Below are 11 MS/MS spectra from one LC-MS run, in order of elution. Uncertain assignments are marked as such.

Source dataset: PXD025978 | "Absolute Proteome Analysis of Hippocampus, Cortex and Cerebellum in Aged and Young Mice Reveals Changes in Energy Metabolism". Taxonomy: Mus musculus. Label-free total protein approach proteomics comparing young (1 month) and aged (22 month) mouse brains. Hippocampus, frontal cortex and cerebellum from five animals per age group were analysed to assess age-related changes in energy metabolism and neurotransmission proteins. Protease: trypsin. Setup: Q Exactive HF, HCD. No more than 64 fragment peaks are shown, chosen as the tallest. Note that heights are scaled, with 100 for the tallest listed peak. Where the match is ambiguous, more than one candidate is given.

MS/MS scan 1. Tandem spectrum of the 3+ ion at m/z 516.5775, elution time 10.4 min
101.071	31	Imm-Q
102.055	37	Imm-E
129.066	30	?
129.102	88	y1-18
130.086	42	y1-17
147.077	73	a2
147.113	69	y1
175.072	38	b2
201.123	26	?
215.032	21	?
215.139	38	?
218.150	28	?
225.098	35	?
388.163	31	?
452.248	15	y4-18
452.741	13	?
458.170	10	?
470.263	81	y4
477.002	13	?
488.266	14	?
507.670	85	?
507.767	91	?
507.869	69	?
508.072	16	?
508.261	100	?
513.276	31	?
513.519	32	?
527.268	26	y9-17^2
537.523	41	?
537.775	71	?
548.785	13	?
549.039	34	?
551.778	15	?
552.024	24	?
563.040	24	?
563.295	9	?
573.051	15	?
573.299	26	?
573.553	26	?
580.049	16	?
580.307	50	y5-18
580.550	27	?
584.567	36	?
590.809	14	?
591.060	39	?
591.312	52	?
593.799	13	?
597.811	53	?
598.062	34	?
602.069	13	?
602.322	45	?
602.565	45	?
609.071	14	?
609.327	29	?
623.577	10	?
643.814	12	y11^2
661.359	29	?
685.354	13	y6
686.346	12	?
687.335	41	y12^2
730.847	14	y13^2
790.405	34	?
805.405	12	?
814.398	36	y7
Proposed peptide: SSSTDQKESQPPEK
Confidence in the match: 0.98

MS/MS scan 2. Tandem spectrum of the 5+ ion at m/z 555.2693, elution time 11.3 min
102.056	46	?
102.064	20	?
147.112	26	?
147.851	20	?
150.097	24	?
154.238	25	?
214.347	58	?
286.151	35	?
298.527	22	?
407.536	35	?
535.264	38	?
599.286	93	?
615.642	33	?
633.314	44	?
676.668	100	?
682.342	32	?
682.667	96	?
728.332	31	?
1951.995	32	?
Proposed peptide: none found

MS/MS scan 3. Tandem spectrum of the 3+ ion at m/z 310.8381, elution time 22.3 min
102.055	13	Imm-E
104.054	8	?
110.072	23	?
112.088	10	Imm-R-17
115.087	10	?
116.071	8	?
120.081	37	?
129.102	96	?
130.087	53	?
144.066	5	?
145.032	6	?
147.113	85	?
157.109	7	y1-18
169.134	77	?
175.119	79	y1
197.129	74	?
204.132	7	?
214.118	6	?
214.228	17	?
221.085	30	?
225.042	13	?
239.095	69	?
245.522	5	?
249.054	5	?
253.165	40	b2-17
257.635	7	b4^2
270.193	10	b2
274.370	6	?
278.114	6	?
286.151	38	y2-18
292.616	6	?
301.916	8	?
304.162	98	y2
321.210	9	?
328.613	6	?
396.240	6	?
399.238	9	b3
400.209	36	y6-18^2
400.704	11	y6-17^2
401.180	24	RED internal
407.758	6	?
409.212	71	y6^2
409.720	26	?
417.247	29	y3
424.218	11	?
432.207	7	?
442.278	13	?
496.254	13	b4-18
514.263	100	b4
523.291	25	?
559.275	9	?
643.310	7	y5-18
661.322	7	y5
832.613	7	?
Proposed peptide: LREDLER
Confidence in the match: 0.95

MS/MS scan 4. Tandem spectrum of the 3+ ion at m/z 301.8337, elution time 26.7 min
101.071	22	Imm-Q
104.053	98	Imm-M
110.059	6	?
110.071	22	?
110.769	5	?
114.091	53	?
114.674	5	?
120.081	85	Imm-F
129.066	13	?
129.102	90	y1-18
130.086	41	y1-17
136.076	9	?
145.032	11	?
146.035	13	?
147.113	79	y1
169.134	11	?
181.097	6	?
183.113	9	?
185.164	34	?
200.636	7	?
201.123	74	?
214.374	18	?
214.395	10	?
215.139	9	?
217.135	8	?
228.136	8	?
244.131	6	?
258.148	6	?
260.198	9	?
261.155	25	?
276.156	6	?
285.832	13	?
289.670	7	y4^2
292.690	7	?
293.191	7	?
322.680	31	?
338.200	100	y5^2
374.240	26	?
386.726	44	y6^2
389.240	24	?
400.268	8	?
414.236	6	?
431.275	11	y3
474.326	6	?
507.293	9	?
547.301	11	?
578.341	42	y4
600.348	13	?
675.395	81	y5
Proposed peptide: MPPFQRK
Confidence in the match: 0.90

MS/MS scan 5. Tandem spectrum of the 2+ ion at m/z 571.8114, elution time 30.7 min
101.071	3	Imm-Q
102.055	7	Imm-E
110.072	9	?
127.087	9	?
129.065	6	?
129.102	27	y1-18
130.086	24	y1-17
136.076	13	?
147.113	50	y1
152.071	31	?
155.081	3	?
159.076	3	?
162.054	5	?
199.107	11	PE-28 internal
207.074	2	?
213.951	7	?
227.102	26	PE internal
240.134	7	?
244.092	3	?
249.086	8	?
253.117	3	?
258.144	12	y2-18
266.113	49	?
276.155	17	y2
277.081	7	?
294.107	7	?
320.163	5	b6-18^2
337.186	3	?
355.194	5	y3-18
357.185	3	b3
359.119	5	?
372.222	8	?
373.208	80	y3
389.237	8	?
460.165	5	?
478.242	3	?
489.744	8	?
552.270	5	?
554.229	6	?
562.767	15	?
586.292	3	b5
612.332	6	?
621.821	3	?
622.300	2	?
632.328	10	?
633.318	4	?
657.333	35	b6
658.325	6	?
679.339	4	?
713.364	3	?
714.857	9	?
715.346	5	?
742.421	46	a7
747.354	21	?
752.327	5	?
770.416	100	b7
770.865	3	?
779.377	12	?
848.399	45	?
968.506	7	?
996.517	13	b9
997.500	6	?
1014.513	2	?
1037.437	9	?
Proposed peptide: (ac)-ASRQTAIPEK
Confidence in the match: 0.85
Lower-ranked matches: other, 0.15

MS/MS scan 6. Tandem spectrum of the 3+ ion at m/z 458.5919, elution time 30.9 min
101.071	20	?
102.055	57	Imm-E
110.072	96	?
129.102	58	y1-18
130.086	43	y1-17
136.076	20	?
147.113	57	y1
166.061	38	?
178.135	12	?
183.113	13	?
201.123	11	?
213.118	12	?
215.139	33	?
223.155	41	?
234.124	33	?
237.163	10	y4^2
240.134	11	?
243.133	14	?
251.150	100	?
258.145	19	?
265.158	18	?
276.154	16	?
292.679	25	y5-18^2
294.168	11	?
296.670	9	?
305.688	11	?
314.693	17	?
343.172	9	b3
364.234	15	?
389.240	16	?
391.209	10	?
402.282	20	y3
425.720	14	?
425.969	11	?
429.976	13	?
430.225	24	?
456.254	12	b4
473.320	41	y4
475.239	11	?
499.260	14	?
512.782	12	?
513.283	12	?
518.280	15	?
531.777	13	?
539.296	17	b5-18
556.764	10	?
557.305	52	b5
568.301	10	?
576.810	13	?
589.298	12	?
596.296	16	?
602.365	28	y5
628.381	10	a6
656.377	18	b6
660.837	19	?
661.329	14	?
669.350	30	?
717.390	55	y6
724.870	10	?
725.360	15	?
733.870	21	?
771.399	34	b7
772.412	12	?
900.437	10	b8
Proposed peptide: GERLTVDEAVRK isolated at M+1
Confidence in the match: 0.90

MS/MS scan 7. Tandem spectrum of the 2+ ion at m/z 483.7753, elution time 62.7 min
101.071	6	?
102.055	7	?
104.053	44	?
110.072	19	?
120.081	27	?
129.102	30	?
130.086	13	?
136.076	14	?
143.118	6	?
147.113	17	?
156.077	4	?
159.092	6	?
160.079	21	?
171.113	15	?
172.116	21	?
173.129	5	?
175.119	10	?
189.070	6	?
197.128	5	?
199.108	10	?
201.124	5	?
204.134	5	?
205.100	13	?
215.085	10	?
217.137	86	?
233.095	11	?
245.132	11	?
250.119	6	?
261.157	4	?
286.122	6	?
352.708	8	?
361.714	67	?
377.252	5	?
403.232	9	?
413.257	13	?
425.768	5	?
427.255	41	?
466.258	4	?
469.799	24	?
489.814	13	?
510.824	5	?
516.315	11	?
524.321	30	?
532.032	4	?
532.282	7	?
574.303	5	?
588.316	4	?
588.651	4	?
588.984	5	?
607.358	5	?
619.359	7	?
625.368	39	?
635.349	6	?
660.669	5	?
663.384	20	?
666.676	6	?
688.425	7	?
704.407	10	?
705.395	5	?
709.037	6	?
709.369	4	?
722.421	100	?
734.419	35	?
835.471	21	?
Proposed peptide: no peptide assigned

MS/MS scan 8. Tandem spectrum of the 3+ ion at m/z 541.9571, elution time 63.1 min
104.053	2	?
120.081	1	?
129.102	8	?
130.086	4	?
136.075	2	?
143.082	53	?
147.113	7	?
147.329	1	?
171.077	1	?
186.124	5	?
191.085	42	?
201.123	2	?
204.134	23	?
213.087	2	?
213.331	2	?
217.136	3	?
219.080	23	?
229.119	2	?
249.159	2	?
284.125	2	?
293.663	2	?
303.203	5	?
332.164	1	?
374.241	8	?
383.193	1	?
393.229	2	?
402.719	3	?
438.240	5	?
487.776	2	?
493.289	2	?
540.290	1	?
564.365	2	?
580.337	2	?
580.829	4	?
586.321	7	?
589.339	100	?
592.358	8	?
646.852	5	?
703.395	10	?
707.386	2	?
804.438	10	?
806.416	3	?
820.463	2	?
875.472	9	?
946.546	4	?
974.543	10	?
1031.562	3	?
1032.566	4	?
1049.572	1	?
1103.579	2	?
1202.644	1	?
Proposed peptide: not identified

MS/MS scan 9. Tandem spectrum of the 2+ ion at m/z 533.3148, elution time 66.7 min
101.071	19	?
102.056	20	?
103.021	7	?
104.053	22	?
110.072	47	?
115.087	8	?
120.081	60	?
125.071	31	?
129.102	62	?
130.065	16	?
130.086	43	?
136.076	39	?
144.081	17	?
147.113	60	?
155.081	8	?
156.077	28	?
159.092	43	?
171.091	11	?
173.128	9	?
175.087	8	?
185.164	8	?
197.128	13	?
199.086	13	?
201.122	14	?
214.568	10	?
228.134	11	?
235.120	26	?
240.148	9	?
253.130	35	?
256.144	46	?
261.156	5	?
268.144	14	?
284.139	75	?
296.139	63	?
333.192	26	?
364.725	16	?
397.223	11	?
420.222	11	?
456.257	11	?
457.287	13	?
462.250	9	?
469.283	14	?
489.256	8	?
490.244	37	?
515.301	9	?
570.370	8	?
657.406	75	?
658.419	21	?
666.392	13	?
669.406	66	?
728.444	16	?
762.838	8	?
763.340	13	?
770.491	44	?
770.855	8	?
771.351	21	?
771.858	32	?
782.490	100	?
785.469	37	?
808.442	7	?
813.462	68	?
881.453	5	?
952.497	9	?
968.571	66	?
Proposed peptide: none found

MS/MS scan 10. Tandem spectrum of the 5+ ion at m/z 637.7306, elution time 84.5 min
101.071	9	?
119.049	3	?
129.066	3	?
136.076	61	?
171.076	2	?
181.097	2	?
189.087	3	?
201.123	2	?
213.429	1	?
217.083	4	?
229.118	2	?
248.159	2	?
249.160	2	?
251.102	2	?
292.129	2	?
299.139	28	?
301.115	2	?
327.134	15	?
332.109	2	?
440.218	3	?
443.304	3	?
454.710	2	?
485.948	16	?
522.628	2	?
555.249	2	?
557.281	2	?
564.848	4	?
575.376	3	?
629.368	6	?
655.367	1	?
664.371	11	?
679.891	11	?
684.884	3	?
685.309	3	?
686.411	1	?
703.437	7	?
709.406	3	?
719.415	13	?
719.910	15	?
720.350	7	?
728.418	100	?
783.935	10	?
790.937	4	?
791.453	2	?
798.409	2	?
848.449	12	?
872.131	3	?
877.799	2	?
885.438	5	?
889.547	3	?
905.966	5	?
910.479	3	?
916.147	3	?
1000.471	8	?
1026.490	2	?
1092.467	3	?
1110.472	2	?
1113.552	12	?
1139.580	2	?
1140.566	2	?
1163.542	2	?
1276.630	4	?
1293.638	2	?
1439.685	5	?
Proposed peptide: unknown

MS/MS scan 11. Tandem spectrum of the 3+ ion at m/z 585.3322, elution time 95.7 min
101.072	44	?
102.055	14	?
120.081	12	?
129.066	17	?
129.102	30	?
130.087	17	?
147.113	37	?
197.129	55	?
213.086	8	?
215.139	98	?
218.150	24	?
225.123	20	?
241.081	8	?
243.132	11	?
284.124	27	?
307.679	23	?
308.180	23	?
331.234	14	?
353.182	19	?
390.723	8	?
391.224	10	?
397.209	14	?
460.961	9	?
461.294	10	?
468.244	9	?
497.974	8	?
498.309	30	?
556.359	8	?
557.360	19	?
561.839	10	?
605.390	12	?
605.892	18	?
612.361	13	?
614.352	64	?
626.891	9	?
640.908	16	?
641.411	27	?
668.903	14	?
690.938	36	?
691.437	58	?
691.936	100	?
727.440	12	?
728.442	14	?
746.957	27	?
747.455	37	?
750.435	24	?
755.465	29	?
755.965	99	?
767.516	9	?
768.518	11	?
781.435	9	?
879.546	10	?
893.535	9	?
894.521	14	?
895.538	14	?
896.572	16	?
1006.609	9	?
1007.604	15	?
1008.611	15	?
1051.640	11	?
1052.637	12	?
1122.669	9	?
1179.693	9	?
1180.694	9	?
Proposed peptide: no peptide assigned